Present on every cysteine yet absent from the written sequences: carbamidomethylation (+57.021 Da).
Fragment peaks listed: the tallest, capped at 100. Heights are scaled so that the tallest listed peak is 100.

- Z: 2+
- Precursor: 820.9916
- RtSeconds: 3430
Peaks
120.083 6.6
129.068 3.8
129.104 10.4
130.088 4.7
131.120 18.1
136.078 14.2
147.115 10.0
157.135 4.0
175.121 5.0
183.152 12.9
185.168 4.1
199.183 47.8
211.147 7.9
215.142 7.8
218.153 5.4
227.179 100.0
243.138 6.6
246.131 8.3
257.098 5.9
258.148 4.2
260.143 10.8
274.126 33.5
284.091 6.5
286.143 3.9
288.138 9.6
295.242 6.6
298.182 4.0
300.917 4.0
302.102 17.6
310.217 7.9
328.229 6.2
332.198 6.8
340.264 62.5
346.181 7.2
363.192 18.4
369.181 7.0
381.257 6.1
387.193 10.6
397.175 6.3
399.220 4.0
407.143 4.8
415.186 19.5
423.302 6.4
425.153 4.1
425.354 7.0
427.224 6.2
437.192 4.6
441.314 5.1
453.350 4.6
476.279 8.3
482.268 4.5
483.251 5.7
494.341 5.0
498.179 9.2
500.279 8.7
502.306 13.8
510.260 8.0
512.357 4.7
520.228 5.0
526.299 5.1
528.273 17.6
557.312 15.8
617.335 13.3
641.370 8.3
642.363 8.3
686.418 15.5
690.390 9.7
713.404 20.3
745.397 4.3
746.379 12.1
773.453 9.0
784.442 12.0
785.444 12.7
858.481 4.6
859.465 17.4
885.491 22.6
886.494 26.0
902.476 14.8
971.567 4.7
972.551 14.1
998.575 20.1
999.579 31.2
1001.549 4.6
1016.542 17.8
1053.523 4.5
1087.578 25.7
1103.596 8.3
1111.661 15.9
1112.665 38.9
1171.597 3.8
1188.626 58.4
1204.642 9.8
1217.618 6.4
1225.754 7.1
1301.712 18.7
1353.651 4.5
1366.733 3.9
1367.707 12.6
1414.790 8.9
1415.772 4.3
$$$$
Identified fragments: 147.115 y1, 363.192 y3, 476.279 y4, 686.418 y6, 773.453 y7, 1016.542 y9, 1087.578 y10, 1188.626 y11, 1301.712 y12, 1414.790 y13, 227.179 b2, 340.264 b3, 453.350 b4, 129.104 y1-H2O, 130.088 y1-NH3, 258.148 y2-H2O, 1171.597 y11-NH3, 199.183 a2, 425.354 a4, 298.182 int(SPL), 310.217 int(LIT-H2O), 328.229 int(LIT), 441.314 int(LLIT)
Proposed peptide: ILLITAENSPLLSEK 99%
Mods: none
Chemical formula: C74H129N17O24
Monoisotopic mass: 1639.9396 Da
Intensity explained: 37%
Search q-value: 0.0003
Organism: Carnobacterium maltaromaticum
Probable second peptide in the scan: LCYTMLLENGLNAK, 2+, precursor 820.43. Ions: 218.153 y2, 274.126 b2, 332.198 y3, 437.192 b3, 502.306 y5, 745.397 y7, 858.481 y8, 971.567 y9

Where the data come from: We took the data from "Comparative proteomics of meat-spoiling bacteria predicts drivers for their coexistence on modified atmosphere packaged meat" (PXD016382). Conditions of this sample: material: bacterial cells; medium: meat simulation medium; time: exponential growth phase. Enzyme: trypsin. Instrument = Q Exactive HF-X; fragmentation = HCD.